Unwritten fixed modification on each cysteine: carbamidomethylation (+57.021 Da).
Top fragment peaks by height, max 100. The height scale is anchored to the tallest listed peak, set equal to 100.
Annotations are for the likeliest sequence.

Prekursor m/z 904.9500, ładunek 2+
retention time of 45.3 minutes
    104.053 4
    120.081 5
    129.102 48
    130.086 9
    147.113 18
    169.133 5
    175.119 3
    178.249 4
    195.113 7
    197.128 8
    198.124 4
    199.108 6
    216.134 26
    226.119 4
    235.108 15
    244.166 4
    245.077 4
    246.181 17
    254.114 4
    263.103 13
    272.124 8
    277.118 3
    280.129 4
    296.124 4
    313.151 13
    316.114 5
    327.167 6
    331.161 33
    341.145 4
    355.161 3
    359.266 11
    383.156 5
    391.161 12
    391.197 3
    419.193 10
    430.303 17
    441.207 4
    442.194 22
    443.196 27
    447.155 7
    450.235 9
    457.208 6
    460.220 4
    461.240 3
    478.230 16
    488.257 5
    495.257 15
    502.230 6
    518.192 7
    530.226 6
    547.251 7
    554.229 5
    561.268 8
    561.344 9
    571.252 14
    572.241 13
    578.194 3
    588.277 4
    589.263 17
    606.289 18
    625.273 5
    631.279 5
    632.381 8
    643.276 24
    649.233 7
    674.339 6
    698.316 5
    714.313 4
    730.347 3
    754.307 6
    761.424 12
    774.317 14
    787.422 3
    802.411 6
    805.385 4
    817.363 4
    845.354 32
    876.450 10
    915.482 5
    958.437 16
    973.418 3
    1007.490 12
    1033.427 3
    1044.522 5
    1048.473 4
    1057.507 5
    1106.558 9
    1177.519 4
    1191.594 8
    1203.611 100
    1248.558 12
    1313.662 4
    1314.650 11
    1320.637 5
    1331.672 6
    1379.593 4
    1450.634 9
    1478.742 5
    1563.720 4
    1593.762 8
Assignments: imm M (104.053); imm F (120.081); y1-18 (129.102); y1-17 (130.086); y1 (147.113); int PV-28 (169.133); int PV (197.128); b2-18 (198.124); b2-17 (199.108); b2 (216.134); int QP (226.119); int DF-28 (235.108); int DE (245.077); y2 (246.181); int DF (263.103); b3-18 (313.151); int DEA (316.114); b3 (331.161); y3 (359.266); int DFQ (391.161); int KDF (391.197); y4 (430.303); int PVMD (443.196); int MDEA (447.155); a4 (450.235); b4-18 (460.220); b4 (478.230); y5 (561.344); int PVMDE (572.241); b5-18 (588.277); b10^2 (589.263); b5 (606.289); y6 (632.381); int PVMDEA (643.276); y7 (761.424); b7 (802.411); y8 (876.450); y9 (1007.490); b9 (1048.473); y10 (1106.558); b10 (1177.519); y11 (1203.611); b11 (1248.558); y12-18 (1313.662); y12-17 (1314.650); y12 (1331.672); b12 (1379.593); b13 (1450.634); y13 (1478.742); b14 (1563.720); y14 (1593.762)
Best match: SKDFQPVMDEAMALVK
Confidence: high
Modified residues: none | Chemical formula: C79H129N19O25S2 | Bonds covered: 14 of 15 | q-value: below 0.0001 | Source protein: Phosphoserine aminotransferase (serC, A0A2D3L5L3) | Protein positions: 42-57 | Species: Prevotella intermedia | Stretches of unproven order: S1-K2
Further peaks fit a co-eluting peptide: MTEQEFEQLWQANR (2+), giving y1 (175.119); y4 (488.257); y5 (674.339); y6 (787.422); y7 (915.482); y8 (1044.522); y9 (1191.594); y10 (1320.637)

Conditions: Species of origin: Prevotella intermedia ATCC 25611 = DSM 20706. Conditions of this sample: strain: ATCC 25611. Protease: trypsin. Source instrument: Orbitrap Fusion Lumos.